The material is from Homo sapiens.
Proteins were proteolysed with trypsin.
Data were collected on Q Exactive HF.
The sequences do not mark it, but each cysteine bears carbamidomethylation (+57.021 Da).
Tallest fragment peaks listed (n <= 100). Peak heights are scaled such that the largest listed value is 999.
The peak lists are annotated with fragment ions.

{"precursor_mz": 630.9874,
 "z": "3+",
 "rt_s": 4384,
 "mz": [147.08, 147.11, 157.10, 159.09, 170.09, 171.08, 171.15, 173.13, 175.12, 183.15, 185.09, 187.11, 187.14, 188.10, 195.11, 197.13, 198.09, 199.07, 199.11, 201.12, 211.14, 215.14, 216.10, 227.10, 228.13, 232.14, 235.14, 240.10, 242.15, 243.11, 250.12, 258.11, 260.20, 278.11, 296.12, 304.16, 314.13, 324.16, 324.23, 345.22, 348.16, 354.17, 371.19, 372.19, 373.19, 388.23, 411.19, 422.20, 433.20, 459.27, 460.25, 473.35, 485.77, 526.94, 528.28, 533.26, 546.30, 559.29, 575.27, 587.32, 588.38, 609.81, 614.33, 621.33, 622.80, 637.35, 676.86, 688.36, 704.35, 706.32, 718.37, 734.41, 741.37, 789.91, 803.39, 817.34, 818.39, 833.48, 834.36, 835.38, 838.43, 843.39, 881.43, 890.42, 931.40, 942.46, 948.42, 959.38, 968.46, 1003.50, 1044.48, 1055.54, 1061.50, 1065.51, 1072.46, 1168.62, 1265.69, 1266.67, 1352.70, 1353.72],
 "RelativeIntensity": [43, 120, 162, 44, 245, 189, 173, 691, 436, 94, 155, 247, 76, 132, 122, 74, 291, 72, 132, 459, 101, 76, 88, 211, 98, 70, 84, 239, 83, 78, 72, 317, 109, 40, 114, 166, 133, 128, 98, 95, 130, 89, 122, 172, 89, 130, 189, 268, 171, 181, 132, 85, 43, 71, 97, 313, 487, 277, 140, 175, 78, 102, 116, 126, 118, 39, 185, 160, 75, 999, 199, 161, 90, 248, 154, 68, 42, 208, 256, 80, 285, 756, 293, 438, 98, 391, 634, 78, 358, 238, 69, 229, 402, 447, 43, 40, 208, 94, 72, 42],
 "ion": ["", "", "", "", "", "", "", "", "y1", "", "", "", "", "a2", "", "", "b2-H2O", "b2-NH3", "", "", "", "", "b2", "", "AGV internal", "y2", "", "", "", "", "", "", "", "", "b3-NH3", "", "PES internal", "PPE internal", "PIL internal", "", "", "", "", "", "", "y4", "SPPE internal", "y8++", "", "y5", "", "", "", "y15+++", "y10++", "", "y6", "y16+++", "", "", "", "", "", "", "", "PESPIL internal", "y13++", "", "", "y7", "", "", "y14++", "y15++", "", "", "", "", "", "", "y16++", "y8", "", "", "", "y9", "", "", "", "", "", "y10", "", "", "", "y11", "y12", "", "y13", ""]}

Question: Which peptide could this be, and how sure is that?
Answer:
  QSPPESPILVHCSAGVGR	99%